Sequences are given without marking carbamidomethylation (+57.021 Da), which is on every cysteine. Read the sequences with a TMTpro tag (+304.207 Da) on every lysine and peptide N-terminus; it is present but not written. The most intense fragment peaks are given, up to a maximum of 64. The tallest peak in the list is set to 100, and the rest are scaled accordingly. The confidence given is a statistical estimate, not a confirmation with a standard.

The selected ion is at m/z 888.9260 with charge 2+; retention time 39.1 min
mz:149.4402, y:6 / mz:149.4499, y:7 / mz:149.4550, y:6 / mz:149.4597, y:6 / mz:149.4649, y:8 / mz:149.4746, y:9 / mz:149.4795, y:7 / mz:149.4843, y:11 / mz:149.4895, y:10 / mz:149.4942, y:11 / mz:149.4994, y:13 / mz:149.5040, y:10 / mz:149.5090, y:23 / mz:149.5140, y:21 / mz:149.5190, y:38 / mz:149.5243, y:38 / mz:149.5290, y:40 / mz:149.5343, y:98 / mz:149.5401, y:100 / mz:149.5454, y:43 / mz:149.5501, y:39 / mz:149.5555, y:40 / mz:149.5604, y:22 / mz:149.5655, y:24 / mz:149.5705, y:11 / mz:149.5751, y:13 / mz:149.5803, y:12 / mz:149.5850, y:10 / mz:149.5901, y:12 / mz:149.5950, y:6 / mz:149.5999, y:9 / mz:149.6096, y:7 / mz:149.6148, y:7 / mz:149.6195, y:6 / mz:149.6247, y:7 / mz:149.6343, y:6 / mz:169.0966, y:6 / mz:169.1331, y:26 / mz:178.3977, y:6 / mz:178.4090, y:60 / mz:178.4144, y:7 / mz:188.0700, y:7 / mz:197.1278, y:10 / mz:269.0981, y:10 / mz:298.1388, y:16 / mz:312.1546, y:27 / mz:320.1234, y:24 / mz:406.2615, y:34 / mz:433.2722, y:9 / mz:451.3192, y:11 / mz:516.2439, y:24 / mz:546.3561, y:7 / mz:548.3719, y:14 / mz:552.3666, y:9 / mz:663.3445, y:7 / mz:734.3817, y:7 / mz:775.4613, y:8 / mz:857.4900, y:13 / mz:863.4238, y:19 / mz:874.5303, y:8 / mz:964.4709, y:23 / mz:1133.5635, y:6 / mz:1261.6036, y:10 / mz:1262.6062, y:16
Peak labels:
320.1234: y2 +DW
516.2439: y4 +PV
406.2615: b1 +T
663.3445: b3 +PC
734.3817: b4 +A
863.4238: b5 +E
964.4709: b6 +T
1261.6036: b9 +PAE
Best hit: TPCAETPAEPVDW, 0.85
Molecular formula: C72[13C]7H118N16[15N]2O26S; Intensity explained: 13%; Bonds covered: 7 of 12; Protein: Kinesin-like protein KIF1A (KIF1A, Q12756); Residues: 607-619; Protein's organism: Homo sapiens; Termini: one end was not made by the enzyme

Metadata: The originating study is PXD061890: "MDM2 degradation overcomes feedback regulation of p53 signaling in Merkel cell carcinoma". The biological source of the sample is Homo sapiens. The proteins were cleaved with trypsin. Mass spectrometer: Orbitrap Fusion Lumos. Fragmentation method: HCD.